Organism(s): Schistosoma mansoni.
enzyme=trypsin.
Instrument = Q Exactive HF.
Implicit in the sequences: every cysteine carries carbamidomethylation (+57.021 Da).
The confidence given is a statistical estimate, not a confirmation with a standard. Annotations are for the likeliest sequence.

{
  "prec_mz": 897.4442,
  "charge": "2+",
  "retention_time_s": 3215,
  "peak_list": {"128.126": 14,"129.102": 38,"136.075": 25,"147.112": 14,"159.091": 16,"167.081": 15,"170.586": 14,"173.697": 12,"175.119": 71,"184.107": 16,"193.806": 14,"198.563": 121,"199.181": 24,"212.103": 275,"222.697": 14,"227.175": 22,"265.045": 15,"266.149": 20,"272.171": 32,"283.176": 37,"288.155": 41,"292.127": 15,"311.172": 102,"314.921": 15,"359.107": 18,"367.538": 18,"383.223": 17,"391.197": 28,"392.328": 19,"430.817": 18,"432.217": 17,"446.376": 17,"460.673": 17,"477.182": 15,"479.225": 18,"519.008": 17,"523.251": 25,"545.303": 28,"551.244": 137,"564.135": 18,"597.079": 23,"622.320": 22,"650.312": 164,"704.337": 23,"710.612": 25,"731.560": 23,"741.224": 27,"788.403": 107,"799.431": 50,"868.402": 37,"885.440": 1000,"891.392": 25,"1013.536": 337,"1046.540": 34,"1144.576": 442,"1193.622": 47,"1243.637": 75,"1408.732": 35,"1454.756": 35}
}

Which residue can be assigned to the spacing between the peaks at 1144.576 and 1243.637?
The peaks are 99.061 apart, matching valine (V) with residue mass 99.068.

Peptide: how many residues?
15 residues.

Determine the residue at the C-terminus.
It is arginine (R).

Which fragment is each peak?
y1 (175.119), internal PN-28 (184.107), internal PN (212.103), internal PNV (311.172), y3 (432.217), a5 (523.251), y4 (545.303), b5 (551.244), y10^2 (622.320), b6 (650.312), y7 (885.440), y8 (1013.536), y9 (1144.576), y10 (1243.637)

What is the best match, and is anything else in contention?
(pyro)-QDLPNVMKPNEIQER
ID confidence: 0.99
Close rivals: nothing close

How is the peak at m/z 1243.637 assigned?
The ion y10 accounts for m/z 1243.637: the last 10 residues (VMKPNEIQER), charge 1+.

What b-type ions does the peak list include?
b5 and b6.